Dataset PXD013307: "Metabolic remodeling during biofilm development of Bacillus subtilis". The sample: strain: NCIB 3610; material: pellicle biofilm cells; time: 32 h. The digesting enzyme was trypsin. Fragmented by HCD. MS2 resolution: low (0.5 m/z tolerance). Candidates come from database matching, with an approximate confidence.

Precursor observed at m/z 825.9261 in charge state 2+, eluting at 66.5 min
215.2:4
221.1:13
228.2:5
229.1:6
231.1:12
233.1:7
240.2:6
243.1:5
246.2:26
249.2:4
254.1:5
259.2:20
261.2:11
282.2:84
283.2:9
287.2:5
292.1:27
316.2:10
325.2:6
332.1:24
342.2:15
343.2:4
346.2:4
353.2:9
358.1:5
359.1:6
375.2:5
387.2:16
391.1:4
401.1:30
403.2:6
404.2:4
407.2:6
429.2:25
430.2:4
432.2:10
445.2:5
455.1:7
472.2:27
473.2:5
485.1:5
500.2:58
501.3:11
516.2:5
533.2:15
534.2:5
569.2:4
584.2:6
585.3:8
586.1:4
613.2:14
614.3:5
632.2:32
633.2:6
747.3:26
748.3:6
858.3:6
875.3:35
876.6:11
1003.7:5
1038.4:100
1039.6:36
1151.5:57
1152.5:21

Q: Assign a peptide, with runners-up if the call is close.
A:
1. PALFAIYQDVTGEAR | high, 99%

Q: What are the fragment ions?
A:
y2 246.2
y3 375.2
y4 432.2
y5 533.2
y6 632.2
y7 747.3
y8 875.3
y9 1038.4
y10 1151.5
b3 282.2
b4 429.2
b5 500.2
b6 613.2
y2-NH3 229.1
y3-NH3 358.1
y5-NH3 516.2
y8-NH3 858.3
a3 254.1
a5 472.2
a6 585.3
b4 M+1 430.2
b5 M+1 501.3
y5 M+1 534.2
y6 M+1 633.2
y7 M+1 748.3
y9 M+1 1039.6
y10 M+1 1152.5

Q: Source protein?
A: Ketol-acid reductoisomerase (NADP(+)) (ilvC, P37253), residues 147 to 161.

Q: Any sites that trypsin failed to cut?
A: The peptide contains none.

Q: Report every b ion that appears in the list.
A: b3, b4, b5 and b6.

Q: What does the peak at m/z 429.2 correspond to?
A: m/z 429.2, ion b4, the first 4 residues (PALF), charge 1+.